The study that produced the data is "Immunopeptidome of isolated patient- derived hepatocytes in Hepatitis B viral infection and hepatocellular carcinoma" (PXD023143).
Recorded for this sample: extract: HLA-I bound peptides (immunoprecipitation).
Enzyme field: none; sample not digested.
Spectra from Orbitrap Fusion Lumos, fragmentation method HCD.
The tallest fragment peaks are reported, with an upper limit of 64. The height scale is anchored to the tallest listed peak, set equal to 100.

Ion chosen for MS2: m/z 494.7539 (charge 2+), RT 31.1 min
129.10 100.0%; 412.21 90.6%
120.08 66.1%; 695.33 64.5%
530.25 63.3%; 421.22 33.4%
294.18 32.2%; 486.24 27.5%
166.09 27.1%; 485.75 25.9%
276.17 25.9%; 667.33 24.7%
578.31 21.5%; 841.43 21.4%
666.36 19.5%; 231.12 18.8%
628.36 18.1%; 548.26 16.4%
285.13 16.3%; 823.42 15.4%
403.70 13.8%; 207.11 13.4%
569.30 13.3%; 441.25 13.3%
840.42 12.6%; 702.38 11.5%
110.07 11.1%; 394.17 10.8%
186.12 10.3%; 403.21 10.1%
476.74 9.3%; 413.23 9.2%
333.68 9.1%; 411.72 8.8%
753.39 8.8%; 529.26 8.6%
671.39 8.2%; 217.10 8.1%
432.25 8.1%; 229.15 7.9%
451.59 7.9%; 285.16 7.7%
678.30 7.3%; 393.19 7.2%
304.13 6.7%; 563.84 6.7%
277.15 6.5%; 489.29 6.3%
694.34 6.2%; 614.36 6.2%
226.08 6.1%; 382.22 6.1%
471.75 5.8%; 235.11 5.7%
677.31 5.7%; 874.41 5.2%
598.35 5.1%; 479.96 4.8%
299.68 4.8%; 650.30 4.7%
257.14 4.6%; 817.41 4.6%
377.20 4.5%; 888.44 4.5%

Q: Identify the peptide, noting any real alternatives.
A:
- [-17.0265]-QNGKHFKF	99%

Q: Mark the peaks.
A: 412.21 b7^2, 120.08 immonium F, 695.33 b6, 530.25 b5-H2O, 294.18 y2, 486.24 precursor-NH3^2, 166.09 y1, 485.75 precursor-H2O^2, 276.17 y2-H2O, 667.33 a6, 578.31 y4, 548.26 b5, 285.13 HF internal, 823.42 b7, 403.70 b7-NH3^2, 441.25 y3, 110.07 immonium H, 394.17 b4-NH3, 186.12 GK internal, 403.21 b7-H2O^2, 413.23 KHF internal, 678.30 b6-NH3, 393.19 b4-H2O, 277.15 y2-NH3, 226.08 b2, 382.22 y6^2, 677.31 b6-H2O, 257.14 HF-CO internal
Probably mixed in: FSSPHGKDL (2+), giving 235.11 b2, 432.25 y4, 569.30 y5, 666.36 y6, 753.39 y7, 840.42 y8